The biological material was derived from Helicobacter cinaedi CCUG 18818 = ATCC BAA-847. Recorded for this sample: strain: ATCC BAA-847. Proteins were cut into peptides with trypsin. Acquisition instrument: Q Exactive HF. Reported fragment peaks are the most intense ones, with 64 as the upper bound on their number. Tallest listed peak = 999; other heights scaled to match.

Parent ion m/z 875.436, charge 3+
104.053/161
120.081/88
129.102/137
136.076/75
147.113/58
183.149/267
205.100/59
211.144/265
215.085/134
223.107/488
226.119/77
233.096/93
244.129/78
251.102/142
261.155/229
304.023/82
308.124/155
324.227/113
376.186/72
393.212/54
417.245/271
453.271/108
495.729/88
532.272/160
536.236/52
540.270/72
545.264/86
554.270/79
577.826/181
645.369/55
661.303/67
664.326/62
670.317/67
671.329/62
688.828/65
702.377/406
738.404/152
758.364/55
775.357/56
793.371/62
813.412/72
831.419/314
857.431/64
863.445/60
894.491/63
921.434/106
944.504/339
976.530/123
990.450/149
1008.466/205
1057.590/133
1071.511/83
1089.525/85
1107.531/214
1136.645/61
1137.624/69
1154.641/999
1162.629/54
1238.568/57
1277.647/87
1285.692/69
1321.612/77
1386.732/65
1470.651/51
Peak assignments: y_1 at 147.113; y_2 at 261.155; y_4 at 417.245; y_5 at 532.272; y_7 at 702.377; y_8 at 831.419; y_9 at 944.504; y_10 at 1057.590; y_11 at 1154.641; y_11++ at 577.826; y_12 at 1285.692; y_13 at 1386.732; b_2 at 251.102; b_3 at 308.124; b_5 at 536.236; b_6 at 664.326; b_7 at 793.371; b_8 at 921.434; b_9 at 1008.466; b_10 at 1107.531; b_10++ at 554.270; b_11 at 1238.568; b_12++ at 670.317; b_13 at 1470.651; y_1-H2O at 129.102; y_2-NH3 at 244.129; y_8-H2O at 813.412; y_11-H2O at 1136.645; y_11-NH3 at 1137.624; b_2-H2O at 233.096; b_7-H2O at 775.357; b_9-H2O at 990.450; b_9-H2O++ at 495.729; b_10-H2O at 1089.525; b_10-H2O++ at 545.264; b_12-H2O at 1321.612; b_12-H2O++ at 661.303; a_2 at 223.107; internal PL-CO at 183.149; internal PL at 211.144; internal PLL at 324.227; internal PLLE at 453.271; M immonium at 104.053; Y immonium at 136.076
Leading candidate: SYGLDKEQSVMTMPLLEGLDGVNK
Estimated confidence: confident
Mods: none
Theoretical neutral mass: 2623.2873 Da
Matched intensity: 82%
Bonds covered: 19 of 23
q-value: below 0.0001
Protein match: Tyrosine--tRNA ligase (tyrS, A0AAI8MLB8)
Species: Helicobacter cinaedi
Precursor neutral mass: 2623.286 Da
Residues whose order the peaks leave open: S1-Y2, L4-D5, G18-L19, G21-V22